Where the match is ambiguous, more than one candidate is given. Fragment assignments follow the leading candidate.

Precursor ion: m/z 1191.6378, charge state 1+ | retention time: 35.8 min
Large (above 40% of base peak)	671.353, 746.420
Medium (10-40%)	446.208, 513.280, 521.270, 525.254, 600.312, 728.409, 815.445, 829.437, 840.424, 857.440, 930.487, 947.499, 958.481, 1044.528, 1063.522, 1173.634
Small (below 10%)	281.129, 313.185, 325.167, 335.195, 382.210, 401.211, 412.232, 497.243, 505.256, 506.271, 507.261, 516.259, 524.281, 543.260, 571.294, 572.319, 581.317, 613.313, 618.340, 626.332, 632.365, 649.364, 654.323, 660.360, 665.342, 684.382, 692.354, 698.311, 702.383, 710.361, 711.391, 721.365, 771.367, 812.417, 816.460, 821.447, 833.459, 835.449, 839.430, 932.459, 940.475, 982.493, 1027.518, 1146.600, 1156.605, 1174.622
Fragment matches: 335.195 y3 +TSK, 521.270 y4 +W, 649.364 y5 +K, 746.420 y6 +P, 833.459 y7 +S, 947.499 y8 +N, 1044.528 y9 +P, 446.208 b4, 543.260 b5 +P, 671.353 b6 +K, 857.440 b7 +W, 958.481 b8 +T, 728.409 y6-H2O, 815.445 y7-H2O, 930.487 y8-NH3, 525.254 b5-H2O, 654.323 b6-NH3, 839.430 b7-H2O, 840.424 b7-NH3, 940.475 b8-H2O, 1027.518 b9-H2O, 829.437 a7, 1173.634 prec-H2O, 1174.622 prec-NH3, 313.185 internal-SPK, 412.232 internal-PKW, 513.280 internal-PKWT, 524.281 internal-PNSPK, 600.312 internal-PKWTS, 710.361 internal-PNSPKW, 816.460 y7-H2O iso1
Candidates: {"FPNSPKWTSK": 0.99}
Modifications: none
Matched intensity: 77%
Cleavages seen: 8 of 9
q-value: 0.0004
Source protein: Matrilysin (MMP7, P09237)
Protein's organism: Homo sapiens
Observed mass: 1190.631 Da

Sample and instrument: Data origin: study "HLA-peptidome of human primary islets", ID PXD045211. Sampled organism(s): Homo sapiens. The sample: material: pancreatic islets; clinical group: non-diabetic donor; treatment: none (untreated); extract: HLA class I-bound peptides (W6/32 immunoprecipitation). Take into account that no protease digestion was applied to these peptides. The experiment used timsTOF SCP as its mass spectrometer.